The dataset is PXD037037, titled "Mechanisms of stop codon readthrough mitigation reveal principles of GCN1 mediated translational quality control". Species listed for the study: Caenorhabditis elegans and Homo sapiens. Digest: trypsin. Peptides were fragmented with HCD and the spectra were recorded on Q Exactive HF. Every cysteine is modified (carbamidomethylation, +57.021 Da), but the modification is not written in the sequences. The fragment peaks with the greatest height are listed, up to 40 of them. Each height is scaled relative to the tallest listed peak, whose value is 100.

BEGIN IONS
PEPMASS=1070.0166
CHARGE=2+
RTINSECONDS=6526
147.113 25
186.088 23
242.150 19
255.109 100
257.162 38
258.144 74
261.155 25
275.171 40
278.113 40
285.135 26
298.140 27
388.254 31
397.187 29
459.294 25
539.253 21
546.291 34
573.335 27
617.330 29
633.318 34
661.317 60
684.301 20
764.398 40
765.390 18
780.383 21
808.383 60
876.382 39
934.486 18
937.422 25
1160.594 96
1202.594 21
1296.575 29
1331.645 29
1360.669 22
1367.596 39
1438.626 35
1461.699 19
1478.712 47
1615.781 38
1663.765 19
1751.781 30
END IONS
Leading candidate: GYGFVHFETEEAAQNAIQK (confidence 0.99)
Modifications: none
Calculated mass: 2138.0069 Da
Precursor error: +5.5 ppm
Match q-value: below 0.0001
Stretches of unproven order: G1-G3, F4-V5, T9-E11
Fragment ions:
147.11  y1
186.09  internal-NA
242.15  internal-IQ
257.16  y2-H2O
258.14  y2-NH3
275.17  y2
278.11  b3
285.14  internal-HF
388.25  y3
459.29  y4
573.34  y5
633.32  a6
661.32  b6
684.30  b12^2
780.38  a7
808.38  b7
876.38  b16^2
937.42  b8
1202.59  y11
1296.58  b11
1331.65  y12
1367.60  b12
1438.63  b13
1461.70  y13-NH3
1478.71  y13
1615.78  y14
1751.78  b16